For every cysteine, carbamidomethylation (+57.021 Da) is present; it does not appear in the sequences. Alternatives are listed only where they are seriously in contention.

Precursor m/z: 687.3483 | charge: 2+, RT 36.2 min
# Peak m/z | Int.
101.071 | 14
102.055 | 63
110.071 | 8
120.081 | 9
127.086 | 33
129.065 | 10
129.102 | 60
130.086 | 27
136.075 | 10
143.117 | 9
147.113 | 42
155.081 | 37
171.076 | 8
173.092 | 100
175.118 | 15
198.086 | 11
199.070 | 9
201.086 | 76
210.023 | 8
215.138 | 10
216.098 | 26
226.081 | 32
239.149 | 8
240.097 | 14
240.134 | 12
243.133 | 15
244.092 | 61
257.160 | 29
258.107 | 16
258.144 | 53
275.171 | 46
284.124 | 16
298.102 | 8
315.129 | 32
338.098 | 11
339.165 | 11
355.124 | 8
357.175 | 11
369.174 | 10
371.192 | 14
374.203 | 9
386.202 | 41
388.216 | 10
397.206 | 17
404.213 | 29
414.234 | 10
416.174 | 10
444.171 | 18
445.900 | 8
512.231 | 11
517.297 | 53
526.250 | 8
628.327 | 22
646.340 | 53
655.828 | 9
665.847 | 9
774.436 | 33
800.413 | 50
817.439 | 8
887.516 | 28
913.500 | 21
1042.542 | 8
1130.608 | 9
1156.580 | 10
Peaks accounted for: 101.071 imm(Q), 102.055 imm(E), 129.102 y(1)-H2O, 130.086 y(1)-NH3, 147.113 y(1), 216.098 a(2), 226.081 b(2)-H2O, 244.092 b(2), 257.160 y(2)-H2O, 258.144 y(2)-NH3, 275.171 y(2), 339.165 int(NEL-H2O), 357.175 int(NEL), 371.192 int(LEQ), 386.202 y(3)-H2O, 404.213 y(3), 517.297 y(4), 628.327 y(5)-H2O, 646.340 y(5), 774.436 y(6), 887.516 y(7), 1130.608 y(9)
Rank 1: [Carbamyl]-AENELKELEQK
How sure: 0.80
Runners-up: AENELK[Carbamyl]ELEQK [0.20]
Same sequence; the site is what is uncertain.

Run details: Species sampled: Homo sapiens. Conditions of this sample: clinical group: histologically normal; time: adult; material: lung; extract: SDS-PAGE gel protein fractionation; method: gel fractionation, LTQ Orbitrap Velos; fraction: 06. The protease used was trypsin. Fragmentation was done with HCD.